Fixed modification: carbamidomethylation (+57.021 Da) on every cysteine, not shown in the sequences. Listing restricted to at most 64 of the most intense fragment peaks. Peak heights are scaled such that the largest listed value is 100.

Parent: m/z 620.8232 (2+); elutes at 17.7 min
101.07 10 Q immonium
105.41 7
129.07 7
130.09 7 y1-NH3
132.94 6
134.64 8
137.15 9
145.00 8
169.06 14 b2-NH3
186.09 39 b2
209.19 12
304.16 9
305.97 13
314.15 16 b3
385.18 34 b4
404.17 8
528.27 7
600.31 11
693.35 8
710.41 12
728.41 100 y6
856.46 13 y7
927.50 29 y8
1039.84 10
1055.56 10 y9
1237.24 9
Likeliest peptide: GQQAQPQRAEK - probable, 90%
Calculated monoisotopic mass: 1239.6320 Da
Precursor error: -0.1 ppm
Matched intensity: 66%
Backbone bonds with an ion: 4 of 10
Protein match: Pleckstrin homology domain-containing family A member 7 (PLEKHA7, Q6IQ23)
Residues: 383-393
Residues whose order the peaks leave open: G1-Q2, P6-K11

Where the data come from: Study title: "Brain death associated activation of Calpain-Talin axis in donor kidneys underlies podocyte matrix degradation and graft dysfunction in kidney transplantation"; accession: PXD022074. Species: Homo sapiens. The peptides come from proteins digested with trypsin. Measurements were performed with Q Exactive HF as the instrument.